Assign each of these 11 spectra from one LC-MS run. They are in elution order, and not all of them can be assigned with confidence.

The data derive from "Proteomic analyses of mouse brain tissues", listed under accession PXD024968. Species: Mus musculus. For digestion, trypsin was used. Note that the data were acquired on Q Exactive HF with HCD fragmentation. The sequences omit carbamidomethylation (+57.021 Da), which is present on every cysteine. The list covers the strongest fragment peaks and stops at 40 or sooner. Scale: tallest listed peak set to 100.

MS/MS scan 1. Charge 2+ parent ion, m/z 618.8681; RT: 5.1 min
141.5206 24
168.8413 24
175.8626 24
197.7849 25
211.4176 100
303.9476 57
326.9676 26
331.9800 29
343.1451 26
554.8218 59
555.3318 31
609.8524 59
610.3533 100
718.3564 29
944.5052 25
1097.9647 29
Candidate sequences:
  IEGVRHRLTR | uncertain, 60%
Annotated peaks:
  610.3533 precursor-NH3++
  609.8524 precursor-H2O++
  555.3318 b5

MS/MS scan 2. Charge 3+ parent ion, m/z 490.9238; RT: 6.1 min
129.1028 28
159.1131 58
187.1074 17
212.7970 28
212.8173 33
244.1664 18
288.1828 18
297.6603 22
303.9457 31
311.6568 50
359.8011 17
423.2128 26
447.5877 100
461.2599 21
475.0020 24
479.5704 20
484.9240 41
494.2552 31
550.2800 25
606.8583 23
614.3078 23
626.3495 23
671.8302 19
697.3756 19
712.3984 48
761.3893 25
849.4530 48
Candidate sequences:
  ERHAQASYRQPK | probable, 90%
Annotated peaks:
  311.6568 b5++
  849.4530 y7
  484.9240 precursor-H2O+++
  494.2552 b4
  129.1028 y1-H2O
  423.2128 b3
  550.2800 b9++
  761.3893 y6-NH3
  614.3078 b10++
  244.1664 y2

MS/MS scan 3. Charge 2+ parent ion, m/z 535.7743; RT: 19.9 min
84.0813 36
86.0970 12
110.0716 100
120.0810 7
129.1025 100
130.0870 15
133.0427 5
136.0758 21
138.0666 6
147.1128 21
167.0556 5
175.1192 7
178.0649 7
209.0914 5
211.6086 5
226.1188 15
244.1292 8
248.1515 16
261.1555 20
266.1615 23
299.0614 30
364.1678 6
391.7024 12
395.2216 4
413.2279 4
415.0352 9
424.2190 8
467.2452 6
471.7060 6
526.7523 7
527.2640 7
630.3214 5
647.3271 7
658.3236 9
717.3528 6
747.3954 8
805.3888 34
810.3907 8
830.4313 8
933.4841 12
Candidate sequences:
  HKFSFYNK | secure, 99%
Annotated peaks:
  129.1025 y1-H2O
  110.0716 immonium H
  84.0813 immonium K-NH3
  805.3888 y6
  266.1615 b2
  136.0758 immonium Y
  147.1128 y1
  261.1555 y2
  248.1515 b2-H2O
  130.0870 y1-NH3
  933.4841 y7
  658.3236 y5
  424.2190 y3
  810.3907 b6
  244.1292 y2-NH3
  647.3271 b5
  527.2640 precursor-NH3++
  120.0810 immonium F
  467.2452 y7++
  395.2216 b3-H2O
  413.2279 b3

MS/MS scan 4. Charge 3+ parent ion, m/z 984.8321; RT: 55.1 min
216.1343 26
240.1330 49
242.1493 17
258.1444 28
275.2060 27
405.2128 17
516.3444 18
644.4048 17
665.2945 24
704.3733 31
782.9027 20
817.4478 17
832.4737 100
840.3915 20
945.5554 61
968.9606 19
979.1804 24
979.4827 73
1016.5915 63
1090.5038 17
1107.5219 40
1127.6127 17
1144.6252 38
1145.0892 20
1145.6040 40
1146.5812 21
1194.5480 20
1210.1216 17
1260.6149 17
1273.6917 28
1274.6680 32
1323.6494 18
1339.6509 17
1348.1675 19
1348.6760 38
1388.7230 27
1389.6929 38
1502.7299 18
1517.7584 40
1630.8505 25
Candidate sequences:
  QQIQHHSSFASALESLTEFSRRHQK | uncertain, 60%
Annotated peaks:
  1517.7584 y12
  1348.6760 y23++
  258.1444 y2-NH3
  1388.7230 y11
  1630.8505 y13
  1339.6509 b23++

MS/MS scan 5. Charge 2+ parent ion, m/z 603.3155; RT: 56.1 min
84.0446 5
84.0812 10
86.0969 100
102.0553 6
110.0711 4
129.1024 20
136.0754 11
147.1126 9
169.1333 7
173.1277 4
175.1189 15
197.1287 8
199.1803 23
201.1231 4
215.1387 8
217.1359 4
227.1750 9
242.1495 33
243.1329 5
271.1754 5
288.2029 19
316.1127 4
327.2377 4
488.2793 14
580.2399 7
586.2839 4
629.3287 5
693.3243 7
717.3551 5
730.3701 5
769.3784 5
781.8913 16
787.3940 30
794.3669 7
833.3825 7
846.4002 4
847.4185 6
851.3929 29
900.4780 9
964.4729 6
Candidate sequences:
  AGLLGTLEEM(+15.99)R | secure, 99%
Annotated peaks:
  86.0969 immonium L/I
  242.1495 b3
  787.3940 y7-CH4SO
  851.3929 y7
  199.1803 int LL-CO
  175.1189 y1
  900.4780 y8-CH4SO
  227.1750 int LL
  197.1287 int TL-H2O
  215.1387 int TL
  693.3243 y5
  794.3669 y6
  580.2399 y4
  833.3825 y7-H2O
  964.4729 y8
  102.0553 immonium E
  730.3701 y6-CH4SO
  629.3287 y5-CH4SO
  84.0446 immonium E-H2O
  243.1329 int LE

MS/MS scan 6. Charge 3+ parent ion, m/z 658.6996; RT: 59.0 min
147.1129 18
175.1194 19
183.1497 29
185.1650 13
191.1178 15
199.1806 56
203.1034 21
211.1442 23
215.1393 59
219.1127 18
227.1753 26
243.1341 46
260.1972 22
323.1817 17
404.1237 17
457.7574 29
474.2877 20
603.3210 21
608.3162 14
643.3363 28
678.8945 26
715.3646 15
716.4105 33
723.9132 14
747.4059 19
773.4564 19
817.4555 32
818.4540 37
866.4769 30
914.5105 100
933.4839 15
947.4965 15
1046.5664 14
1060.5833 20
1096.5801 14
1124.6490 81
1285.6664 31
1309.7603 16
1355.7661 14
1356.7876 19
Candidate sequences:
  LEADVHGKPLPTIEWLR | secure, 99%
Annotated peaks:
  914.5105 y7
  1124.6490 y9
  215.1393 a2
  243.1341 b2
  716.4105 y5
  817.4555 y6
  866.4769 y15++
  183.1497 int PL-CO
  457.7574 y7++
  211.1442 int PL
  603.3210 y4
  1060.5833 b10
  474.2877 y3
  773.4564 y13++
  175.1194 y1
  323.1817 int HGK
  1309.7603 y11
  947.4965 b9
  723.9132 y12++

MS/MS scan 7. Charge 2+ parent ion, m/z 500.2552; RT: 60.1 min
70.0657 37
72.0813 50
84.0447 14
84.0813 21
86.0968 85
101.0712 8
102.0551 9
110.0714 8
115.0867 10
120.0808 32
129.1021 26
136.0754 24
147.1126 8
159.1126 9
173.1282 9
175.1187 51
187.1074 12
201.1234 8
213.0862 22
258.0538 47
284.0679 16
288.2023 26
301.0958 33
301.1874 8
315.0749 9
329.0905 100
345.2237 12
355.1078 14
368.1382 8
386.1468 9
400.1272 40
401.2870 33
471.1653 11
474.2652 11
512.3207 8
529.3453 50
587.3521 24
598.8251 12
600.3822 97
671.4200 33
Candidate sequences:
  (-17.03)-QCAQQILR | uncertain, 50%
  (-17.03)-QCQAQILR | uncertain, 45%
The order of two neighbouring residues is in doubt.
Annotated peaks, assuming the first:
  86.0968 immonium L/I
  175.1187 y1
  529.3453 y4
  401.2870 y3
  288.2023 y2
  84.0447 a1
  471.1653 b4
  101.0712 immonium Q
  512.3207 y4-NH3

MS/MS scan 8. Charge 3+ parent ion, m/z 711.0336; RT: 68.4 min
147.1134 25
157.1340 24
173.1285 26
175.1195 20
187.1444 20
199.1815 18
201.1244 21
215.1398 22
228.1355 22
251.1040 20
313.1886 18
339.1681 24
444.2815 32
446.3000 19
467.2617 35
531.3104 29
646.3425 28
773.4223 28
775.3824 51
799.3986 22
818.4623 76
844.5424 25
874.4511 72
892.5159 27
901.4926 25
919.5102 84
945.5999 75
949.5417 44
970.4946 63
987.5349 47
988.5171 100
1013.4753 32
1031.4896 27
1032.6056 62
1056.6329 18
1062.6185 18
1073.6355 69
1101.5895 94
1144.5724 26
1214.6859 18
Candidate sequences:
  NKAEINEMTIIVEDSPLSK | secure, 99%
Annotated peaks:
  874.4511 y8
  775.3824 y7
  987.5349 y9
  444.2815 y4
  1013.4753 b9-H2O
  531.3104 y5
  646.3425 y6
  1031.4896 b9
  1144.5724 b10
  147.1134 y1
  799.3986 b7
Probable co-eluting peptide: STTLRVDQSILTGESVSVIK [z=3] - y4 446.3000, y8 818.4623, y9 919.5102, b10 1101.5895

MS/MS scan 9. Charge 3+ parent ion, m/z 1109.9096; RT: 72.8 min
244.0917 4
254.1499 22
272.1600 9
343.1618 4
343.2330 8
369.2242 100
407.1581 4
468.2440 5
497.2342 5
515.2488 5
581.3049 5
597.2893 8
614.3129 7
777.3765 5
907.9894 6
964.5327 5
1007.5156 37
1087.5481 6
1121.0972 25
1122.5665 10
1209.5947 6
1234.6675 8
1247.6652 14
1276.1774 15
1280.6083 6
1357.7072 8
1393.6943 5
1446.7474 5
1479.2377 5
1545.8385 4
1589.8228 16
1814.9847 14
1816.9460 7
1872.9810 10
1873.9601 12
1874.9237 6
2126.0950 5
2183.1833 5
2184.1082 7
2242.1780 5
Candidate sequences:
  VTAVNEYGPGVPTDIPKPVLASDPLSEPDPPR | probable, 90%
Annotated peaks:
  369.2242 y3
  1007.5156 y9
  1121.0972 y21++
  254.1499 b3-H2O
  1589.8228 y15
  1276.1774 y25++
  1814.9847 y17
  1247.6652 y24++
  272.1600 b3
  1357.7072 y26++
  597.2893 b6-NH3
  614.3129 b6
  1087.5481 b11
  907.9894 y17++
  1280.6083 y12
  1209.5947 y11
  777.3765 b7
  1479.2377 y28++
  581.3049 y5
  1393.6943 y13
  2126.0950 y20-H2O
  964.5327 y18++
  468.2440 b5-NH3
  244.0917 int NE
  343.1618 int VNE
  407.1581 int NEY

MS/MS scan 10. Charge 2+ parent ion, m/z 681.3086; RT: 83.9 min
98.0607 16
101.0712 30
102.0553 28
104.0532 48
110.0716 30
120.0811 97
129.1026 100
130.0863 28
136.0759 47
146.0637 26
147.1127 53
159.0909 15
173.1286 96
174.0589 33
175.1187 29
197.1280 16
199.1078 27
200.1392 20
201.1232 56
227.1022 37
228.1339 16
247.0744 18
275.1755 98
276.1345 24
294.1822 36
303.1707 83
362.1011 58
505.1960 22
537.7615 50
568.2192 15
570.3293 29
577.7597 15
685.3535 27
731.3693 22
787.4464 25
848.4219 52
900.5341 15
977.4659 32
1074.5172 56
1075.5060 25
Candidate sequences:
  (+42.01)-MNPEYDYLFK | secure, 99%
Annotated peaks:
  129.1026 y1-H2O
  120.0811 immonium F
  1074.5172 y8
  147.1127 y1
  848.4219 y6
  537.7615 y8++
  104.0532 immonium M
  136.0759 immonium Y
  294.1822 y2
  174.0589 b1
  977.4659 y7
  570.3293 y4
  102.0553 immonium E
  130.0863 y1-NH3
  685.3535 y5
  146.0637 a1
  505.1960 int PEYD

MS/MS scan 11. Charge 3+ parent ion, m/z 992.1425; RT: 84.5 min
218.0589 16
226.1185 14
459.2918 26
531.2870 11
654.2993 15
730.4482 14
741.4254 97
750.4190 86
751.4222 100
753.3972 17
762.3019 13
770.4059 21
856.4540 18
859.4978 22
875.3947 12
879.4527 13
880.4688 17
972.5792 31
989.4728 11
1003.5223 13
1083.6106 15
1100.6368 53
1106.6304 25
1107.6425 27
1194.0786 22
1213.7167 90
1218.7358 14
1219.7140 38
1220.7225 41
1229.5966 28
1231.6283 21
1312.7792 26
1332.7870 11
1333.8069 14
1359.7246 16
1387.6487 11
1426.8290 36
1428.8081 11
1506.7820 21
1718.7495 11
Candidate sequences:
  TVGCVAGDEESYTVFKDLFDPIIQDR | probable, 90%
Annotated peaks:
  741.4254 y6
  1229.5966 y21++
  1194.0786 y20++
  1506.7820 y12
  1231.6283 y10
  856.4540 y7
  1359.7246 y11
  1003.5223 y8
  531.2870 y4
  1387.6487 y24++